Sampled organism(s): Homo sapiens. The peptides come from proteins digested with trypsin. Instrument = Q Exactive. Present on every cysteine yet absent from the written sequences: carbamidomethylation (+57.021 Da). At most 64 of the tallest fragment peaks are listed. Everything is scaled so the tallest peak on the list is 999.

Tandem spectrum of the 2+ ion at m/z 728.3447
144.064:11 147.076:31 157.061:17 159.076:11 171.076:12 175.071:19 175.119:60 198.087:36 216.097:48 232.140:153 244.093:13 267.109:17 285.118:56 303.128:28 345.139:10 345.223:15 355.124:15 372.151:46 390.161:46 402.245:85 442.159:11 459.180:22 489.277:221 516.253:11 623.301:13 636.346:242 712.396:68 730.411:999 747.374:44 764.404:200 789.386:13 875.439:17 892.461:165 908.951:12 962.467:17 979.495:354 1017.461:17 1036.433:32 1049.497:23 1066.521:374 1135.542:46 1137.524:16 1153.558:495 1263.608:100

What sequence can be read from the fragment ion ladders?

Precursor (2+) at m/z 728.3447: neutral mass 1454.675 Da.

y ladder as read from the C-terminus, with water plus a proton (19.018) as the base:
y1 175.119: +156.101 = R
y2 232.140: +57.021 = G
y3 345.223: +113.083 = L/I
y4 402.245: +57.022 = G
y5 489.277: +87.032 = S
y6 636.346: +147.069 = F
y7 764.404: +128.058 = Q
y8 892.461: +128.057 = Q
y9 979.495: +87.034 = S
y10 1066.521: +87.026 = S
y11 1153.558: +87.037 = S
Whole peptide (MH+) minus the last y ion: 302.12 = a gap of unknown composition

Beginning at a proton (1.007), read the b ions from the N-terminus:
b2 175.071: +174.064 = maybe S + S
b3 303.128: +128.057 = Q
b4 390.161: +87.033 = S

So far the sequence reads [174.064]QSSSQQFSGLGR, with masses in place of the unread parts. L = Leu or Ile.

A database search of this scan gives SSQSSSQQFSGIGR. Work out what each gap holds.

174.064 Da is SS, whose residues add up to 174.064.
Whole peptide: calculated 1454.675 Da, measured 1454.675.

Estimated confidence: near certain
Peak annotations: a2 (147.076), b2-H2O (157.061), b2 (175.071), y1 (175.119), int SQ-H2O (198.087), int SQ (216.097), y2 (232.140), b3-H2O (285.118), b3 (303.128), y3 (345.223), b4-H2O (372.151), b4 (390.161), y4 (402.245), b5-H2O (459.180), y5 (489.277), y6 (636.346), y7-NH3 (747.374), y7 (764.404), y8-NH3 (875.439), y8 (892.461), y9-NH3 (962.467), y9 (979.495), b10-H2O (1036.433), y10-NH3 (1049.497), y10 (1066.521), y11-H2O (1135.542), y11 (1153.558), y12-H2O (1263.608)